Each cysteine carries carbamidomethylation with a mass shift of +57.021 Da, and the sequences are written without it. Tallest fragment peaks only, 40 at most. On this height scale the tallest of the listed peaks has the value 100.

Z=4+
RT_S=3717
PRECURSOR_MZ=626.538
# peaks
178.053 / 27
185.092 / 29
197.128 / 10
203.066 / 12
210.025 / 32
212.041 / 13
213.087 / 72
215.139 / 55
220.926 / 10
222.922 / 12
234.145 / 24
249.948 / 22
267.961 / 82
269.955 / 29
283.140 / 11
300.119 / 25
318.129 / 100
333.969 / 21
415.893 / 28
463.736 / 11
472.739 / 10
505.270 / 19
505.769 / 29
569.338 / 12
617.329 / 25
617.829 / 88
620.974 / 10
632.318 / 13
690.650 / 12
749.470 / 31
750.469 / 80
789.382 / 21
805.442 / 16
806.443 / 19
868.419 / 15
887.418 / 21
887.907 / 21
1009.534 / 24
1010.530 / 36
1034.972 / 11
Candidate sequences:
* EQREKDSVMSAN[Deamidated]GKPDPDTVPDS (45%)
Neutral mass: 2502.123 Da
Peak annotations: y3 +PDS 318.129, b16^2 887.418, y2-18 203.066, y3-18 300.119, b19-18^2 1034.972

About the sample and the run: The study covers Homo sapiens and Mus musculus. enzyme=trypsin. MS/MS acquired on Q Exactive.